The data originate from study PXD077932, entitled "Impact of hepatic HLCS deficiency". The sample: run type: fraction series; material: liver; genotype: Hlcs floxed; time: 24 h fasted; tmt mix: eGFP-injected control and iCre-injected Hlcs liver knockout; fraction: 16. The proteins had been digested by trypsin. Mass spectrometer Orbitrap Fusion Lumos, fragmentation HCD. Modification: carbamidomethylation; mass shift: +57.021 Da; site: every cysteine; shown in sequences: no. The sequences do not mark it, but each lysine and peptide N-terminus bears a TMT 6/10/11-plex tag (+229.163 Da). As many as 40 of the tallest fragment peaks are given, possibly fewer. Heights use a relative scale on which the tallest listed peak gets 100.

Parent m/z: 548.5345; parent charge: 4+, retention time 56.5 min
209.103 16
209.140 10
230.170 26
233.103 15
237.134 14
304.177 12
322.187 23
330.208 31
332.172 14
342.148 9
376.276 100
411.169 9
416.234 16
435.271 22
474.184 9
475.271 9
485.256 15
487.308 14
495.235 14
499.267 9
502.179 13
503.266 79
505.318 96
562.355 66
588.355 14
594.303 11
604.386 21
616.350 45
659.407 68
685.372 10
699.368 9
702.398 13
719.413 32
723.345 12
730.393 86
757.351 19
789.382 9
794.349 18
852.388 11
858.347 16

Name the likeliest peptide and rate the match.
DASINPPM(ox)CLQDVEK
Confidence: very high, 99%
Runners-up: none close

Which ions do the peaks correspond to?
m/z 230.170: tag ion
m/z 342.148: internal PPM(ox)
m/z 376.276: y1
m/z 416.234: b2
m/z 475.271: a3
m/z 485.256: b3-H2O
m/z 487.308: y2-H2O
m/z 502.179: internal PPM(ox)C
m/z 503.266: b3
m/z 505.318: y2
m/z 588.355: a4
m/z 604.386: y3
m/z 616.350: b4
m/z 702.398: a5
m/z 719.413: y4
m/z 730.393: b5

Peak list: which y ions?
y1, y2, y3 and y4.